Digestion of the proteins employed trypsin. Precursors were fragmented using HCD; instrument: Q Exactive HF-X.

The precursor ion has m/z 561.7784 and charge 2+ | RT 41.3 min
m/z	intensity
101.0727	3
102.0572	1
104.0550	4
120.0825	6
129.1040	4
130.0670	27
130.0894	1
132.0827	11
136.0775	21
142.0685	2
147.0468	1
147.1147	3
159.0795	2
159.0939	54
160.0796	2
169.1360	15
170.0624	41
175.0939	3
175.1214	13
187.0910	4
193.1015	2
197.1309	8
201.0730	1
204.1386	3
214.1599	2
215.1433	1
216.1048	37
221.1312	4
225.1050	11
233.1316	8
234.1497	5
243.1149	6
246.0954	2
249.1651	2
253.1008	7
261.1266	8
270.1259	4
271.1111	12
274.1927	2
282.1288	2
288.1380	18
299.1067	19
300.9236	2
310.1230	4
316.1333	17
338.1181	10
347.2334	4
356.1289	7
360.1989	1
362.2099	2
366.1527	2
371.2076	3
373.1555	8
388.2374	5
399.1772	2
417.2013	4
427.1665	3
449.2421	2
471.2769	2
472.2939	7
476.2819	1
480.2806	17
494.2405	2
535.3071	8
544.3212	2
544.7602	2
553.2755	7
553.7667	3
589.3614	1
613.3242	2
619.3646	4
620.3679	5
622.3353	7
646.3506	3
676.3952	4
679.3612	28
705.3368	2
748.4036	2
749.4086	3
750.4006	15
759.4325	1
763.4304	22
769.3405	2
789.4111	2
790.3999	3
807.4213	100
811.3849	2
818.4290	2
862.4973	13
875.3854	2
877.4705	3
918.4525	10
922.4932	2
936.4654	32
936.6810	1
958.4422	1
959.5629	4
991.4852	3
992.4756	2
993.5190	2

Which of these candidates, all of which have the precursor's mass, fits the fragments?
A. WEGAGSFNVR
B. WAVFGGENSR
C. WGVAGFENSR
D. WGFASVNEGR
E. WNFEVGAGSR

WEGAGSFNVR, labeled A.

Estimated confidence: 99%
Fragment assignments:
y1	175.1214
y2	274.1927
y3	388.2374
y4	535.3071
y5	622.3353
y6	679.3612
y7	750.4006
y8	807.4213
y9	936.4654
b2	316.1333
b3	373.1555
y3-NH3	371.2076
y8-H2O	789.4111
y8-NH3	790.3999
y9-H2O	918.4525
a2	288.1380
Imm-E	102.0572
Imm-F	120.0825
Imm-W	159.0939
Probably mixed in: YPVSSLEISK, 2+, precursor 561.81. Ions: y1 147.1147, y2 234.1497, b2 261.1266, y3 347.2334, b3 360.1989, y5 589.3614, y6 676.3952, y7 763.4304, y8 862.4973